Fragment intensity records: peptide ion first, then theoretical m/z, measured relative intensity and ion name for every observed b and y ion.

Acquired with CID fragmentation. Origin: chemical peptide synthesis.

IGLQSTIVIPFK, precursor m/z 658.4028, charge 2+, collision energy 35
284.197=5 <b3>
294.181=4 <y2>
391.234=100 <y3>
409.263=1 <y7^2>
412.255=11 <b4>
499.287=3 <b5>
504.318=42 <y4>
516.808=6 <y9^2>
573.350=11 <y10^2>
600.335=4 <b6>
601.861=2 <y11^2>
603.386=26 <y5>
713.419=7 <b7>
716.471=20 <y6>
812.488=26 <b8>
817.518=20 <y7>
904.550=48 <y8>
925.572=42 <b9>
1022.624=1 <b10>
1032.609=18 <y9>
1145.693=1 <y10>
1169.693=4 <b11>
1202.714=6 <y11>

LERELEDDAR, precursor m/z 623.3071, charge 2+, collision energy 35
175.119=1 <y1>
243.134=1 <b2>
246.156=57 <y2>
303.130=1 <y5^2>
321.184=1 <b5^2>
361.183=11 <y3>
399.235=2 <b3>
424.193=1 <y7^2>
443.219=1 <b7^2>
476.210=5 <y4>
500.733=1 <b8^2>
502.244=7 <y8^2>
528.278=1 <b4>
536.251=1 <b9^2>
566.765=1 <y9^2>
605.253=16 <y5>
641.362=2 <b5>
718.337=3 <y6>
770.404=7 <b6>
847.379=3 <y7>
885.431=20 <b7>
1000.458=100 <b8>
1003.480=1 <y8>
1071.495=3 <b9>

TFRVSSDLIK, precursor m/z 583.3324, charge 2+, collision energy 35
249.123=1 <b2>
260.197=9 <y2>
288.174=1 <y5^2>
296.166=1 <b5^2>
373.281=41 <y3>
381.224=1 <y7^2>
397.196=2 <b7^2>
405.224=6 <b3>
453.738=7 <b8^2>
459.274=3 <y8^2>
488.308=2 <y4>
504.293=3 <b4>
510.280=2 <b9^2>
532.809=3 <y9^2>
591.325=3 <b5>
662.372=7 <y6>
678.357=1 <b6>
761.440=9 <y7>
793.384=100 <b7>
906.468=78 <b8>
917.541=2 <y8>
1019.552=100 <b9>

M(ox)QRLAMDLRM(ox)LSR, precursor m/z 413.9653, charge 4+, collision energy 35
175.119=4 <y1>
188.121=1 <y3^2>
216.605=4 <b3^2>
261.639=2 <y4^2>
273.147=6 <b4^2>
276.101=4 <b2>
302.832=5 <y7^3>
308.665=16 <b5^2>
339.689=3 <y5^2>
346.513=16 <y8^3>
370.192=10 <y9^3>
374.186=3 <b6^2>
375.235=3 <y3>
396.231=100 <y6^2>
407.886=37 <y10^3>
431.699=36 <b7^2>
432.202=36 <b3>
453.745=27 <y7^2>
459.920=13 <y11^3>
464.570=2 <b11^3>
488.241=2 <b8^2>
502.606=9 <y12^3>
519.265=57 <y8^2>
522.270=3 <y4>
545.286=4 <b4>
554.784=16 <y9^2>
566.292=1 <b9^2>
611.326=4 <y10^2>
616.324=9 <b5>
678.372=1 <y5>
689.376=1 <y11^2>
696.351=1 <b11^2>
739.867=1 <b12^2>
747.364=1 <b6>
753.406=1 <y12^2>
862.391=1 <b7>

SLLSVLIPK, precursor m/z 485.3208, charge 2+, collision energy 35
147.113=1 <y1>
201.123=42 <b2>
244.166=42 <y2>
314.207=17 <b3>
328.721=1 <y6^2>
357.250=33 <y3>
385.263=20 <y7^2>
401.239=6 <b4>
441.805=1 <y8^2>
470.334=13 <y4>
500.308=3 <b5>
569.402=9 <y5>
613.392=22 <b6>
656.434=46 <y6>
726.476=28 <b7>
769.518=100 <y7>
823.529=1 <b8>

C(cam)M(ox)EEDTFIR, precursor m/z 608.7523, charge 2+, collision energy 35
175.119=4 <y1>
288.203=11 <y2>
308.073=18 <b2>
326.177=1 <y5^2>
435.271=22 <y3>
437.116=12 <b3>
455.219=1 <y7^2>
528.737=5 <y8^2>
536.319=43 <y4>
566.159=12 <b4>
651.346=35 <y5>
681.185=19 <b5>
780.389=37 <y6>
782.233=5 <b6>
909.431=100 <y7>
929.302=4 <b7>
1042.386=7 <b8>
1056.467=3 <y8>

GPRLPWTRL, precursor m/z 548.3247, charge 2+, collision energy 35
155.081=1 <b2>
261.163=4 <b5^2>
288.169=3 <y4^2>
288.203=3 <y2>
311.183=18 <b3>
336.695=1 <y5^2>
354.203=2 <b6^2>
389.251=9 <y3>
393.237=1 <y6^2>
404.727=5 <b7^2>
424.267=13 <b4>
471.288=12 <y7^2>
482.777=100 <b8^2>
519.814=7 <y8^2>
521.319=4 <b5>
575.330=4 <y4>
672.383=64 <y5>
707.399=18 <b6>
785.467=30 <y6>
808.446=11 <b7>
941.568=1 <y7>
964.548=2 <b8>

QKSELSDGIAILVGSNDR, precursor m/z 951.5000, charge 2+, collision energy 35
290.146=1 <y2>
344.193=4 <b3>
404.189=5 <y3>
473.235=3 <b4>
479.746=3 <b9^2>
491.221=6 <y4>
515.264=2 <b10^2>
529.304=5 <y10^2>
548.242=60 <y5>
586.320=6 <b5>
615.328=3 <y12^2>
628.348=4 <b12^2>
647.311=31 <y6>
673.352=7 <b6>
706.393=5 <b14^2>
715.386=4 <y14^2>
760.395=69 <y7>
779.907=7 <y15^2>
788.378=24 <b7>
806.931=8 <b16^2>
823.423=15 <y16^2>
845.400=11 <b8>
864.444=4 <b17^2>
873.479=32 <y8>
887.471=30 <y17^2>
944.516=47 <y9>
958.484=2 <b9>
1029.521=10 <b10>
1057.600=7 <y10>
1114.621=100 <y11>
1142.605=24 <b11>
1229.648=12 <y12>
1255.689=8 <b12>
1316.680=31 <y13>
1354.758=23 <b13>
1411.779=4 <b14>
1429.765=14 <y14>
1498.811=3 <b15>
1558.807=8 <y15>
1612.854=1 <b16>
1645.839=17 <y16>
1727.881=7 <b17>
1773.934=1 <y17>

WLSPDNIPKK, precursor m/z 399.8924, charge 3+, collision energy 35
138.108=1 <y2^2>
147.113=1 <y1>
186.634=1 <y3^2>
243.176=1 <y4^2>
275.208=1 <y2>
300.171=28 <b2>
300.197=28 <y5^2>
357.711=1 <y6^2>
372.261=22 <y3>
387.203=2 <b3>
406.237=9 <y7^2>
449.753=100 <y8^2>
484.255=1 <b4>
485.345=1 <y4>
506.295=23 <y9^2>
526.282=3 <b9^2>
599.282=3 <b5>
599.388=3 <y5>
713.325=3 <b6>
714.414=2 <y6>
811.467=1 <y7>
826.409=1 <b7>
898.499=1 <y8>

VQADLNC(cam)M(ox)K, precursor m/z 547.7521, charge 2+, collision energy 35
228.134=28 <b2>
284.615=1 <y4^2>
294.148=1 <y2>
299.171=9 <b3>
341.157=1 <y5^2>
398.670=1 <y6^2>
414.198=5 <b4>
434.189=1 <y7^2>
454.179=4 <y3>
498.218=11 <y8^2>
527.282=5 <b5>
568.222=13 <y4>
641.325=2 <b6>
681.306=10 <y5>
796.333=21 <y6>
801.356=1 <b7>
867.370=100 <y7>
948.391=2 <b8>
995.428=1 <y8>

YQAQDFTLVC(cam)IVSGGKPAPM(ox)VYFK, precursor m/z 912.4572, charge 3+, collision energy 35
292.129=72 <b2>
294.181=4 <y2>
352.178=1 <y5^2>
363.166=33 <b3>
436.223=1 <y7^2>
457.245=7 <y3>
484.749=7 <y8^2>
491.225=17 <b4>
548.797=2 <y9^2>
556.313=3 <y4>
577.307=4 <y10^2>
605.818=7 <y11^2>
606.252=26 <b5>
649.334=22 <y12^2>
698.868=14 <y13^2>
703.348=6 <y5>
753.320=13 <b6>
755.410=20 <y14^2>
800.401=15 <y6>
854.368=9 <b7>
871.438=6 <y7>
884.440=2 <b16^2>
967.452=12 <b8>
968.485=100 <b18^2>
968.491=100 <y8>
1017.012=3 <b19^2>
1066.520=96 <b9>
1096.586=3 <y9>
1140.064=2 <b21^2>
1153.607=7 <y10>
1210.629=12 <y11>
1226.551=8 <b10>
1295.129=2 <b23^2>
1297.661=17 <y12>
1339.635=3 <b11>
1396.729=6 <y13>
1438.703=4 <b12>
1509.813=3 <y14>
1525.736=2 <b13>
1582.757=1 <b14>
1639.778=2 <b15>
1669.844=4 <y15>
1767.873=1 <b16>
1768.912=1 <y16>

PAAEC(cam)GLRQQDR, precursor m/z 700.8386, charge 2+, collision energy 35
240.134=7 <b3>
290.146=4 <y2>
369.177=8 <b4>
408.228=1 <y6^2>
418.204=5 <y3>
428.211=1 <b8^2>
436.738=2 <y7^2>
492.240=2 <b9^2>
516.754=64 <y8^2>
529.208=12 <b5>
546.263=18 <y4>
556.269=4 <b10^2>
581.275=4 <y9^2>
586.229=3 <b6>
613.783=6 <b11^2>
616.794=9 <y10^2>
652.312=12 <y11^2>
702.364=1 <y5>
815.448=1 <y6>
855.414=29 <b8>
872.470=2 <y7>
983.473=5 <b9>
1032.500=1 <y8>
1111.531=6 <b10>
1161.543=6 <y9>
1226.558=100 <b11>
1232.580=1 <y10>
1303.617=1 <y11>

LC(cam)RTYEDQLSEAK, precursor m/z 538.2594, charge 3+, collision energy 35
174.100=5 <y3^2>
218.150=36 <y2>
266.139=3 <b4^2>
274.122=12 <b2>
274.158=12 <y5^2>
338.187=14 <y6^2>
347.193=24 <y3>
347.671=24 <b5^2>
395.701=14 <y7^2>
412.192=39 <b6^2>
430.223=15 <b3>
434.225=100 <y4>
460.222=21 <y8^2>
469.705=58 <b7^2>
531.271=45 <b4>
547.309=65 <y5>
590.277=52 <b9^2>
592.278=12 <y10^2>
633.793=22 <b10^2>
670.328=46 <y11^2>
675.367=31 <y6>
694.334=28 <b5>
698.314=24 <b11^2>
733.833=17 <b12^2>
750.343=58 <y12^2>
790.394=59 <y7>
823.377=22 <b6>
919.437=20 <y8>
938.404=8 <b7>
1066.462=9 <b8>
1082.500=1 <y9>
1179.546=2 <b9>
1183.548=3 <y10>

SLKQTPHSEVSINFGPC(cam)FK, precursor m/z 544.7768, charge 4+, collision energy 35
165.113=1 <b3^2>
201.123=1 <b2>
229.142=1 <b4^2>
276.136=12 <y4^2>
294.181=3 <y2>
304.647=10 <y5^2>
328.192=1 <b6^2>
329.218=1 <b3>
378.181=16 <y6^2>
396.722=2 <b7^2>
398.875=4 <b11^3>
435.202=18 <y7^2>
436.570=9 <b12^3>
440.238=2 <b8^2>
454.212=5 <y3>
457.277=2 <b4>
474.584=18 <b13^3>
491.744=3 <y8^2>
504.759=4 <b9^2>
507.910=6 <y13^3>
523.607=49 <b14^3>
540.261=1 <y14^3>
551.265=47 <y4>
554.293=25 <b10^2>
558.325=2 <b5>
597.809=29 <b11^2>
608.286=41 <y5>
616.630=1 <y16^3>
628.309=3 <b17^3>
654.351=25 <b12^2>
659.328=4 <y17^3>
677.332=4 <b18^3>
692.832=1 <y12^2>
711.373=100 <b13^2>
755.354=26 <y6>
784.907=10 <b14^2>
792.436=1 <b7>
813.418=5 <b15^2>
860.412=1 <y15^2>
861.944=1 <b16^2>
869.397=7 <y7>
879.468=1 <b8>
924.441=1 <y16^2>
941.959=1 <b17^2>
982.482=1 <y8>
988.488=1 <y17^2>
1008.511=1 <b9>
1015.494=1 <b18^2>
1107.579=1 <b10>